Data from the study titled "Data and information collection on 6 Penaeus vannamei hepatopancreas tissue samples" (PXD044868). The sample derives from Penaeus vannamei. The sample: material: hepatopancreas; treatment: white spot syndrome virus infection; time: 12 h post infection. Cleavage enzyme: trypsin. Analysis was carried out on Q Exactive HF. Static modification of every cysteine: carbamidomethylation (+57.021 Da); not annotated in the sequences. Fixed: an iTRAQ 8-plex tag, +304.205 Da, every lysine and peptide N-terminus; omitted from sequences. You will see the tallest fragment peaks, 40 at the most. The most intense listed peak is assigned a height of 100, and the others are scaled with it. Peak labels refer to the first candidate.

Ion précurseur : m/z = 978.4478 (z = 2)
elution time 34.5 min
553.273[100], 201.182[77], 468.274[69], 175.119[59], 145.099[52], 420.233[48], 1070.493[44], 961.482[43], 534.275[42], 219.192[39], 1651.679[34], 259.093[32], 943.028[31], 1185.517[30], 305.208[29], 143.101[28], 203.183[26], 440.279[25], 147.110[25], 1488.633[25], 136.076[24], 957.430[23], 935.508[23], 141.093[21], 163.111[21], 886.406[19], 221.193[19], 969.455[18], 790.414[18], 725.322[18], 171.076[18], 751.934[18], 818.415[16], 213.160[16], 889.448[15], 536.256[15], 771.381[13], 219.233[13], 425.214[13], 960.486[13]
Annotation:
- immonium Y, 136.076
- y1, 175.119
- y3, 425.214
- a1, 440.279
- b1, 468.274
- y4, 553.273
- y6, 725.322
- b4, 771.381
- b5, 886.406
- y8, 969.455
- y9, 1070.493
- y10, 1185.517
- y13, 1488.633
Top candidate: YTSDDTMLGDQSYR, 0.99
Mods: only the fixed ones; Error: -3.8 ppm; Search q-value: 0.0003; Protein match: Ankyrin-2-like (C7M84_009642, A0A423T6A9); Position in protein: 870-883; Organism: Penaeus vannamei; Measured neutral mass: 1954.881 Da